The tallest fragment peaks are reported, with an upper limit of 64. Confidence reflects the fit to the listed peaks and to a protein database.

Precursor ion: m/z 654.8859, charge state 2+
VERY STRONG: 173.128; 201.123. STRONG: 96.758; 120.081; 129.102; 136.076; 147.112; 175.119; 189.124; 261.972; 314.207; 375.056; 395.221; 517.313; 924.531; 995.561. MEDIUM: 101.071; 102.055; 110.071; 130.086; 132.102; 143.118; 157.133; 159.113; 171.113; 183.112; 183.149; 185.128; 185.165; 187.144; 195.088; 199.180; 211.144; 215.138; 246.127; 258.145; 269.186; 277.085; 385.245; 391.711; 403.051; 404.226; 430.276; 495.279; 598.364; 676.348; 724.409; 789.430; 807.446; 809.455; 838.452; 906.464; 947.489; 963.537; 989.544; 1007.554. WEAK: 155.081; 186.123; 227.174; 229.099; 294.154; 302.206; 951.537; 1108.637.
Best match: SLLAGRPNPTIGL
Match probability: 0.99
Modified residues: none; Backbone bonds with an ion: 8 of 12; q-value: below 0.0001; Order taken from the database: S1-L2, G5-R6, P7-N8, P9-T10
What each peak is: {"y1": 132.102, "y2": 189.124, "y3": 302.206, "y9": 924.531, "y10": 995.561, "y11": 1108.637, "b2": 201.123, "b3": 314.207, "b4": 385.245, "b6": 598.364, "b8": 809.455, "b10": 1007.554, "y2-18": 171.113, "b2-18": 183.112, "b10-18": 989.544, "b10-18^2+": 495.279, "a2": 173.128}

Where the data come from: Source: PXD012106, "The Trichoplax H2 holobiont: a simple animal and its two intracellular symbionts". The biological material was derived from Trichoplax sp. H2. Recorded for this sample: material: whole animals. Cleavage enzyme: trypsin. Instrument: Q Exactive; fragmentation: HCD.